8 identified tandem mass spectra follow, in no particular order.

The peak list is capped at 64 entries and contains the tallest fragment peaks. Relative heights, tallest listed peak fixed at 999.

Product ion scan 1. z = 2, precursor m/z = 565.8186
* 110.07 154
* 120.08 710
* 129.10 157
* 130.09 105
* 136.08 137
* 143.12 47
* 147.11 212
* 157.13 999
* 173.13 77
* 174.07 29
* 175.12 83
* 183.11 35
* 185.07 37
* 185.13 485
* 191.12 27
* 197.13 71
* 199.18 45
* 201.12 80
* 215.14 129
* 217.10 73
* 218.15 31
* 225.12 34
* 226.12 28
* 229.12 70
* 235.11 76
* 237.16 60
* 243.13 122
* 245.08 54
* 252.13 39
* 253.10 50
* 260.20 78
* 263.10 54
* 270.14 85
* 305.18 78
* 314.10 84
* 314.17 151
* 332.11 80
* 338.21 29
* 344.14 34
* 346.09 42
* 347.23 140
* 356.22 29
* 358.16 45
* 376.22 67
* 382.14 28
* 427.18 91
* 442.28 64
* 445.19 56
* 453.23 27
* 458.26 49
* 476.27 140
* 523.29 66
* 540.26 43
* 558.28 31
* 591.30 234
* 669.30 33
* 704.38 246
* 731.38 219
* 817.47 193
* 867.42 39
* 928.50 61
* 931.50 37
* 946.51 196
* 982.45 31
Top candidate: ALELIDESIK
Reliability: 0.99
Close rivals: none close
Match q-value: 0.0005
Annotation: [(129.10, "y1-H2O"), (130.09, "y1-NH3"), (147.11, "y1"), (157.13, "a2"), (173.13, "internal-SI-CO"), (183.11, "internal-SI-H2O"), (185.13, "b2"), (201.12, "internal-SI"), (215.14, "internal-LE-CO"), (225.12, "internal-LE-H2O"), (229.12, "internal-ID"), (243.13, "internal-LE"), (245.08, "internal-DE"), (260.20, "y2"), (314.10, "internal-DES-H2O"), (314.17, "b3"), (332.11, "internal-DES"), (338.21, "internal-LEL-H2O"), (347.23, "y3"), (356.22, "internal-LEL"), (358.16, "internal-IDE"), (445.19, "internal-IDES"), (458.26, "y4-H2O"), (476.27, "y4"), (591.30, "y5"), (704.38, "y6"), (817.47, "y7"), (928.50, "y8-H2O"), (946.51, "y8")]

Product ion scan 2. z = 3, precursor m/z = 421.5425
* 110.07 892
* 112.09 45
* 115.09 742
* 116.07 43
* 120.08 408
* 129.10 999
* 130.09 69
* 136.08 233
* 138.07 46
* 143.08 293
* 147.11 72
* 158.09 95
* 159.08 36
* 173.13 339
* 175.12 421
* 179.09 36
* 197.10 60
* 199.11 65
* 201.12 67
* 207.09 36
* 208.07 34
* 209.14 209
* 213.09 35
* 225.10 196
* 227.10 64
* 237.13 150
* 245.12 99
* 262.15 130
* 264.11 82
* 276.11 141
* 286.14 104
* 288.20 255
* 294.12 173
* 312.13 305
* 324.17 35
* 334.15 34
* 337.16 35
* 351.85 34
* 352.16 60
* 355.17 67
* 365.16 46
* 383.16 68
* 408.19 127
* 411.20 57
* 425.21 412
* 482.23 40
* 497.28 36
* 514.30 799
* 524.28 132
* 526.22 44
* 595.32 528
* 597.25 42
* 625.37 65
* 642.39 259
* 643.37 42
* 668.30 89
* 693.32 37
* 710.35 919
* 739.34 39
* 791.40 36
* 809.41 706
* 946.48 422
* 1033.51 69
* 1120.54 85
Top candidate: AASSHVDAVYSR
Reliability: 0.99
Close rivals: none close
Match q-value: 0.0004
Annotation: [(110.07, "Imm-H"), (112.09, "Imm-R-NH3"), (115.09, "a2"), (136.08, "Imm-Y"), (143.08, "b2"), (158.09, "y1-NH3"), (159.08, "internal-AS"), (175.12, "y1"), (197.10, "internal-SH-CO"), (207.09, "internal-SH-H2O"), (209.14, "internal-HV-CO"), (225.10, "internal-SH"), (237.13, "internal-HV"), (245.12, "y2-NH3"), (262.15, "y2"), (286.14, "internal-VDA"), (294.12, "internal-SSH-H2O"), (312.13, "internal-SSH"), (324.17, "internal-SHV"), (408.19, "y3-NH3"), (411.20, "internal-SSHV"), (425.21, "y3"), (524.28, "y4"), (595.32, "y5"), (668.30, "b7"), (693.32, "y6-NH3"), (710.35, "y6"), (739.34, "b8"), (791.40, "y7-H2O"), (809.41, "y7"), (946.48, "y8"), (1033.51, "y9"), (1120.54, "y10")]

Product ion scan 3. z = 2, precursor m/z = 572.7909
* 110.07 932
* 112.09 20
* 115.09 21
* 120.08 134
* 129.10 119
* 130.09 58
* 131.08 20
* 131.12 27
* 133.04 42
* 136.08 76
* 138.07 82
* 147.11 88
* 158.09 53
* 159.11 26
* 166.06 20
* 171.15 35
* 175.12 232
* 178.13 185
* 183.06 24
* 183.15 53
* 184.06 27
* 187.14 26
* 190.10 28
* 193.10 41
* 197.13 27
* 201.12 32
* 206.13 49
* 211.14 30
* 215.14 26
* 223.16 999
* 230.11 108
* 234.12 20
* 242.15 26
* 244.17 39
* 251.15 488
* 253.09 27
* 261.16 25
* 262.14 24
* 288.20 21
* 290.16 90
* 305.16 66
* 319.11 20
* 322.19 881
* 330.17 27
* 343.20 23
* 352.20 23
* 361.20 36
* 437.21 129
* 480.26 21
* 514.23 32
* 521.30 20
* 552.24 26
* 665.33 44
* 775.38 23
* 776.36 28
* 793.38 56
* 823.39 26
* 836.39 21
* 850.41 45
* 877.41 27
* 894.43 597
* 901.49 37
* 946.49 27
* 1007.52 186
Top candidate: HITQIDDFR
Reliability: 0.99
Close rivals: none close
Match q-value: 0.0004
Annotation: [(110.07, "Imm-H"), (112.09, "Imm-R-NH3"), (120.08, "Imm-F"), (158.09, "y1-NH3"), (175.12, "y1"), (187.14, "internal-IT-CO"), (197.13, "internal-IT-H2O"), (215.14, "internal-IT"), (223.16, "a2"), (230.11, "internal-TQ"), (242.15, "internal-QI"), (251.15, "b2"), (305.16, "y2-NH3"), (322.19, "y2"), (343.20, "internal-ITQ"), (352.20, "b3"), (437.21, "y3"), (480.26, "b4"), (552.24, "y4"), (665.33, "y5"), (775.38, "y6-H2O"), (776.36, "y6-NH3"), (793.38, "y6"), (823.39, "b7"), (877.41, "y7-NH3"), (894.43, "y7"), (1007.52, "y8")]

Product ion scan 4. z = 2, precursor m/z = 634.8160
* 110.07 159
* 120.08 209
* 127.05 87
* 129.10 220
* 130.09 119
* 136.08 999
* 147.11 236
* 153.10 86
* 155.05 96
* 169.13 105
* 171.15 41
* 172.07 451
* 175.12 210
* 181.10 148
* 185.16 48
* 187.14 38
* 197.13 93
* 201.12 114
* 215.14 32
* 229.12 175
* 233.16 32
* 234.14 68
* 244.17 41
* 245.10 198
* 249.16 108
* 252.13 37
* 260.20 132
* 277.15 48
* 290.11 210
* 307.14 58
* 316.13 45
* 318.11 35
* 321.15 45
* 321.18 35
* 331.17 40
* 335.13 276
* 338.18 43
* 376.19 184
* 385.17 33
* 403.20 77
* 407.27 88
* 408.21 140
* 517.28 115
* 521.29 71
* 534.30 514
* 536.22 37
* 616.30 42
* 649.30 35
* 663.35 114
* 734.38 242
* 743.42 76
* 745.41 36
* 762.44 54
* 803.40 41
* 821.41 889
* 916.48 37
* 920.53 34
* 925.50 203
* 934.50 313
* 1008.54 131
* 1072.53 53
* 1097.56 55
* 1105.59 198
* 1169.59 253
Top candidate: GNYLSAEPVYR
Reliability: 0.99
Close rivals: none close
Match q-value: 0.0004
Annotation: [(136.08, "Imm-Y"), (155.05, "b2-NH3"), (169.13, "internal-PV-CO"), (172.07, "b2"), (175.12, "y1"), (197.13, "internal-PV"), (201.12, "internal-LS"), (307.14, "a3"), (318.11, "b3-NH3"), (321.15, "y2-NH3"), (335.13, "b3"), (338.18, "y2"), (385.17, "internal-SAEP"), (517.28, "y4-NH3"), (534.30, "y4"), (663.35, "y5"), (734.38, "y6"), (803.40, "y7-H2O"), (821.41, "y7"), (916.48, "y8-H2O"), (934.50, "y8"), (1097.56, "y9")]

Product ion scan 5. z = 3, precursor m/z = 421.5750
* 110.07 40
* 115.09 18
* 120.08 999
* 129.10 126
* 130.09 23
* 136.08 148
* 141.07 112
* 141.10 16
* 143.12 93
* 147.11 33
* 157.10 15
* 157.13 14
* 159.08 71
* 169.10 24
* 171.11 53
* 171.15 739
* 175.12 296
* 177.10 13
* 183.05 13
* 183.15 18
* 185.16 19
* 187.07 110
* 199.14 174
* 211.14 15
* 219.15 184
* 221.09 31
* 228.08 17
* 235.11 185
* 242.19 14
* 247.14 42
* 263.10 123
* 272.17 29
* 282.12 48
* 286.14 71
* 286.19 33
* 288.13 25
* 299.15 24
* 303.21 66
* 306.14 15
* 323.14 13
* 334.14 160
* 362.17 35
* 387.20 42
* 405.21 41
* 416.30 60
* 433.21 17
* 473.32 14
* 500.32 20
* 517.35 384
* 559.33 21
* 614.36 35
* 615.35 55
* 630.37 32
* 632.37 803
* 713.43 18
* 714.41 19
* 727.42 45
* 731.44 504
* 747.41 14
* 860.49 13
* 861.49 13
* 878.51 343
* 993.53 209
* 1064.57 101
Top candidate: VVADFVDTLKR
Reliability: 0.99
Close rivals: none close
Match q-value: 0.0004
Annotation: [(120.08, "Imm-F"), (143.12, "internal-VA-CO"), (159.08, "internal-AD-CO"), (171.11, "internal-VA"), (171.15, "a2"), (175.12, "y1"), (187.07, "internal-AD"), (199.14, "b2"), (219.15, "internal-FV-CO"), (235.11, "internal-DF-CO"), (242.19, "a3"), (247.14, "internal-FV"), (263.10, "internal-DF"), (286.14, "internal-VAD"), (286.19, "y2-NH3"), (303.21, "y2"), (334.14, "internal-ADF"), (362.17, "internal-DFV"), (416.30, "y3"), (433.21, "internal-VADF"), (500.32, "y4-NH3"), (517.35, "y4"), (614.36, "y5-H2O"), (615.35, "y5-NH3"), (632.37, "y5"), (713.43, "y6-H2O"), (714.41, "y6-NH3"), (731.44, "y6"), (860.49, "y7-H2O"), (861.49, "y7-NH3"), (878.51, "y7"), (993.53, "y8"), (1064.57, "y9")]

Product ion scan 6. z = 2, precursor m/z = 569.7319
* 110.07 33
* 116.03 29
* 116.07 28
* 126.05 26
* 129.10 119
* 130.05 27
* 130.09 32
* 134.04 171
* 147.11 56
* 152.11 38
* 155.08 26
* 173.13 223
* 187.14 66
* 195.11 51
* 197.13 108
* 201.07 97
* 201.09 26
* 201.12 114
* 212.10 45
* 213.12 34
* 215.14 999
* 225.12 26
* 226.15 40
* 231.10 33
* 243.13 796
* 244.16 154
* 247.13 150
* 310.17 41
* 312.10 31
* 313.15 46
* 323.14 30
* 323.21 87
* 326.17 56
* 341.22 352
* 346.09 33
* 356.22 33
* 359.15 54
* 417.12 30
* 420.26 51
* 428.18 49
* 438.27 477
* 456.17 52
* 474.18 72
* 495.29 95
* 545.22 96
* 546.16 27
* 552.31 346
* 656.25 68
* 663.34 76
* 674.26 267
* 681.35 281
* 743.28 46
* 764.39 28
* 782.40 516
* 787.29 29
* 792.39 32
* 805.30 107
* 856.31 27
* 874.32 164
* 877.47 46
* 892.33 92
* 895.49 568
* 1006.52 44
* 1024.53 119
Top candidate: KDDDAEMSLD
Reliability: 0.99
Close rivals: none close
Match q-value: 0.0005
Annotation: [(116.03, "y1-H2O"), (134.04, "y1"), (247.13, "y2"), (359.15, "b3"), (456.17, "b4-H2O"), (474.18, "b4"), (545.22, "b5"), (656.25, "b6-H2O"), (674.26, "b6"), (787.29, "b7-H2O"), (805.30, "b7"), (874.32, "b8-H2O"), (892.33, "b8")]

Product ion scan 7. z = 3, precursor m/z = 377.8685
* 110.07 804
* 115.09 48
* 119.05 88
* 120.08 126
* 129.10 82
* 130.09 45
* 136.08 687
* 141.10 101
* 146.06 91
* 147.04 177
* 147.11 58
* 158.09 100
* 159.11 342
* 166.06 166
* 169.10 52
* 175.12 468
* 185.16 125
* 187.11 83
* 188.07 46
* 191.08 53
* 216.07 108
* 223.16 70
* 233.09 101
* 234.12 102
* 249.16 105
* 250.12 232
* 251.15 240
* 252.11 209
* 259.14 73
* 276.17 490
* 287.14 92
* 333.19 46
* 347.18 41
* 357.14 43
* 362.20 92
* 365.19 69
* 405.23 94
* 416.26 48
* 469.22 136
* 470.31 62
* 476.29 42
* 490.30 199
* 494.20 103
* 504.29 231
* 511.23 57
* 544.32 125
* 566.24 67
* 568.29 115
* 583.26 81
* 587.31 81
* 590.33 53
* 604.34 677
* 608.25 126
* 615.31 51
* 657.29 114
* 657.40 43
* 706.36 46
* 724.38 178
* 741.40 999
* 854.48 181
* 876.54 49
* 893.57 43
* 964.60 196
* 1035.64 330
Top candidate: NYIHNLTTR
Reliability: 0.99
Close rivals: none close
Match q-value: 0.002
Annotation: [(110.07, "Imm-H"), (136.08, "Imm-Y"), (158.09, "y1-NH3"), (175.12, "y1"), (223.16, "internal-IH-CO"), (250.12, "a2"), (251.15, "internal-IH"), (252.11, "internal-HN"), (259.14, "y2-NH3"), (276.17, "y2"), (362.20, "y6-H2O^2"), (365.19, "internal-IHN"), (490.30, "y4"), (511.23, "b4-NH3"), (587.31, "y5-NH3"), (604.34, "y5"), (724.38, "y6-NH3"), (741.40, "y6"), (854.48, "y7")]

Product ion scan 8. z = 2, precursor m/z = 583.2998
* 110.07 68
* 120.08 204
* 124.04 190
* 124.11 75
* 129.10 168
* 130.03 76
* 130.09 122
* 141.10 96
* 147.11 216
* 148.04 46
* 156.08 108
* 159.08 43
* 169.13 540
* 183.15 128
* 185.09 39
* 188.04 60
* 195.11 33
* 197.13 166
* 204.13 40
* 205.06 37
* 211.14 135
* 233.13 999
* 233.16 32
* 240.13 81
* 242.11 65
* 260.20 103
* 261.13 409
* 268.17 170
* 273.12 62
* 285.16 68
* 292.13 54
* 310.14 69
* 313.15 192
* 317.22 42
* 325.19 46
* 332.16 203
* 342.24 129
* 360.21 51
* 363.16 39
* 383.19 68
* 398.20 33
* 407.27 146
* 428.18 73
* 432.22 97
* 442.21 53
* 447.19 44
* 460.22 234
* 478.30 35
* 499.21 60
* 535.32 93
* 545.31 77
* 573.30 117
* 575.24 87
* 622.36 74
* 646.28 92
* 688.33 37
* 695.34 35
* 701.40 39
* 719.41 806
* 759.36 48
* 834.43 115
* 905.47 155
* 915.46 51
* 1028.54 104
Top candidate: M[+15.9949]LADPSGAFIK
Reliability: 0.99
Close rivals: none close
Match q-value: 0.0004
Annotation: [(120.08, "Imm-F"), (129.10, "y1-H2O"), (130.09, "y1-NH3"), (147.11, "y1"), (185.09, "internal-PS"), (197.13, "b2-CH4SO"), (233.13, "a2"), (242.11, "internal-PSG"), (260.20, "y2"), (261.13, "b2"), (268.17, "y5^2"), (313.15, "internal-PSGA"), (332.16, "b3"), (360.21, "y7^2"), (363.16, "internal-SGAF"), (383.19, "b4-CH4SO"), (407.27, "y3"), (447.19, "b4"), (460.22, "internal-PSGAF"), (478.30, "y4"), (535.32, "y5"), (573.30, "internal-PSGAFI"), (622.36, "y6"), (695.34, "b8-CH4SO"), (701.40, "y7-H2O"), (719.41, "y7"), (834.43, "y8"), (905.47, "y9")]

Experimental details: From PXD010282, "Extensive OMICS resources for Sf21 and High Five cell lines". Organisms in this study: Spodoptera frugiperda and Trichoplusia ni. The proteins were cleaved with trypsin. Fragment peaks have been charge-reduced to 1+ wherever their charge could be determined.